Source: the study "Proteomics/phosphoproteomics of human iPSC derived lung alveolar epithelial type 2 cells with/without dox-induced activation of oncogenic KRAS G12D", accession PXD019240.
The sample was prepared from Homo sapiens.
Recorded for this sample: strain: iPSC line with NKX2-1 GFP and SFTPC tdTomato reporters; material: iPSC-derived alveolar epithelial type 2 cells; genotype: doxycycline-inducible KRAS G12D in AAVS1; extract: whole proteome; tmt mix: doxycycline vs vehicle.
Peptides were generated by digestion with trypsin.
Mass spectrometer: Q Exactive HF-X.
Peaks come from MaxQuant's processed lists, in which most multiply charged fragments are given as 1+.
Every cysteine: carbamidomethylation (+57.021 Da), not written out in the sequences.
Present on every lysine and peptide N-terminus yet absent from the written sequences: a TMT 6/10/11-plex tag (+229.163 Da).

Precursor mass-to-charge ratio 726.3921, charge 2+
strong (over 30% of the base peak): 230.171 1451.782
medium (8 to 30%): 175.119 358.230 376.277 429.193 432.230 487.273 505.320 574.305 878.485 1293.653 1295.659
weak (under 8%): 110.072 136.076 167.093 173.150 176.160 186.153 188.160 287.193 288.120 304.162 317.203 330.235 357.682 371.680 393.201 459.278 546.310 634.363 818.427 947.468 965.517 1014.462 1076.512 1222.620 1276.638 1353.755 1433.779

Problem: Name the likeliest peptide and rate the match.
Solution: {"GAESPFEEK": "99%"}

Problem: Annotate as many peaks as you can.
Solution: [(230.171, "whole tag"), (287.193, "b1"), (288.120, "internal AES"), (330.235, "a2"), (358.230, "b2"), (376.277, "y1"), (459.278, "a3"), (487.273, "b3"), (505.320, "y2"), (546.310, "a4"), (574.305, "b4"), (634.363, "y3"), (818.427, "b6"), (878.485, "y5"), (947.468, "b7"), (965.517, "y6"), (1076.512, "b8"), (1451.782, "parent")]

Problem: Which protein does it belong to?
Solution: Microtubule-associated protein 1B (MAP1B, P46821), residues 1424 to 1432.